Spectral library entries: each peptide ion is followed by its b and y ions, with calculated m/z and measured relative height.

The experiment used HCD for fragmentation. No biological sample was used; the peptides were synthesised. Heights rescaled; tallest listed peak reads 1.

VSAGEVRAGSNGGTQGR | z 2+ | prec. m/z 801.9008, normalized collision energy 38
[175.119:0.372] = y(1)
[187.108:0.431] = b(2)
[232.140:0.088] = y(2)
[360.199:0.077] = y(3)
[444.209:0.103] = b(5)
[530.766:0.069] = y(11)(2+)
[580.300:1.000] = y(12)(2+)
[699.378:0.208] = b(7)
[708.851:0.067] = y(15)(2+)
[776.365:0.091] = y(8)
[833.386:0.484] = y(9)
[904.423:0.688] = y(10)
[1142.555:0.264] = b(13)
[1243.603:0.073] = b(14)

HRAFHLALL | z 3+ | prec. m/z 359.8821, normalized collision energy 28
[132.102:0.234] = y(1)
[245.186:0.062] = y(2)
[294.167:0.014] = b(2)
[325.169:1.000] = b(5)(2+)
[365.204:0.006] = b(3)
[381.712:0.711] = b(6)(2+)
[417.230:0.591] = b(7)(2+)
[473.772:0.021] = b(8)(2+)
[512.273:0.059] = b(4)
[649.332:0.440] = b(5)
[762.416:0.010] = b(6)
[833.453:0.031] = b(7)

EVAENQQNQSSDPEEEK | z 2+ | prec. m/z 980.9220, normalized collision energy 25
[147.113:0.093] = y(1)
[229.118:0.064] = b(2)
[276.155:0.140] = y(2)
[300.155:0.058] = b(3)
[405.198:0.130] = y(3)
[429.198:0.086] = b(4)
[534.241:0.020] = y(4)
[543.241:0.071] = b(5)
[631.293:1.000] = y(5)
[645.776:0.005] = y(11)(2+)
[671.299:0.106] = b(6)
[709.805:0.042] = y(12)(2+)
[746.320:0.234] = y(6)
[766.827:0.155] = y(13)(2+)
[799.358:0.110] = b(7)
[831.348:0.134] = y(14)(2+)
[833.352:0.234] = y(7)
[866.866:0.387] = y(15)(2+)
[913.401:0.066] = b(8)
[916.401:0.012] = y(16)(2+)
[920.384:0.471] = y(8)
[1041.460:0.117] = b(9)
[1048.443:0.161] = y(9)
[1128.492:0.054] = b(10)
[1162.486:0.372] = y(10)
[1215.524:0.036] = b(11)
[1290.544:0.213] = y(11)
[1330.551:0.195] = b(12)
[1418.603:0.102] = y(12)
[1532.646:0.135] = y(13)
[1556.646:0.022] = b(14)
[1661.688:0.036] = y(14)
[1685.688:0.019] = b(15)
[1732.726:0.024] = y(15)
[1814.731:0.013] = b(16)

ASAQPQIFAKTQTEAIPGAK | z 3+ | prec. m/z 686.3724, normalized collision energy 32
[147.113:0.060] = y(1)
[159.076:0.162] = b(2)
[218.150:0.039] = y(2)
[230.114:0.052] = b(3)
[275.171:0.041] = y(3)
[358.172:0.105] = b(4)
[372.224:1.000] = y(4)
[485.308:0.051] = y(5)
[556.345:0.062] = y(6)
[572.311:0.051] = b(11)(2+)
[572.322:0.051] = y(11)(2+)
[583.283:0.010] = b(6)
[607.841:0.044] = y(12)(2+)
[681.375:0.098] = y(13)(2+)
[685.388:0.086] = y(7)
[686.865:0.025] = b(13)(2+)
[696.367:0.014] = b(7)
[737.917:0.108] = y(14)(2+)
[786.436:0.096] = y(8)
[801.946:0.030] = y(15)(2+)
[843.446:0.036] = b(16)(2+)
[850.473:0.457] = y(16)(2+)
[914.494:0.059] = y(9)
[914.502:0.059] = y(17)(2+)
[950.020:0.008] = y(18)(2+)
[1015.542:0.131] = y(10)
[1143.616:0.056] = b(11)
[1143.637:0.056] = y(11)
[1214.674:0.064] = y(12)
[1361.742:0.064] = y(13)
[1474.826:0.018] = y(14)

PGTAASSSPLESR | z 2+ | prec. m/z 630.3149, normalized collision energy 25
[155.081:0.207] = b(2)
[175.119:0.036] = y(1)
[256.129:0.349] = b(3)
[262.151:0.249] = y(2)
[327.166:0.414] = b(4)
[391.194:0.039] = y(3)
[398.203:0.500] = b(5)
[485.235:0.152] = b(6)
[553.278:0.076] = y(11)(2+)
[572.267:0.078] = b(7)
[581.789:0.046] = y(12)(2+)
[601.330:0.370] = y(5)
[659.299:0.096] = b(8)
[688.362:0.285] = y(6)
[775.394:0.436] = y(7)
[862.427:1.000] = y(8)
[933.464:0.651] = y(9)
[998.479:0.085] = b(11)
[1004.501:0.207] = y(10)
[1105.548:0.136] = y(11)
[1162.570:0.135] = y(12)

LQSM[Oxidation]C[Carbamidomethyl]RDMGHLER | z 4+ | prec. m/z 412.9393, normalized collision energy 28
[175.119:0.085] = y(1)
[242.150:0.098] = b(2)
[277.656:0.161] = y(4)(2+)
[304.162:0.082] = y(2)
[306.167:0.065] = y(5)(2+)
[371.687:0.247] = y(6)(2+)
[391.847:0.022] = y(9)(3+)
[417.246:0.244] = y(3)
[440.858:0.082] = y(10)(3+)
[449.199:0.116] = b(11)(3+)
[469.869:1.000] = y(11)(3+)
[512.555:0.170] = y(12)(3+)
[554.305:0.061] = y(4)
[587.266:0.113] = y(9)(2+)
[611.326:0.107] = y(5)
[660.784:0.048] = y(10)(2+)
[673.294:0.013] = b(11)(2+)
[704.300:0.073] = y(11)(2+)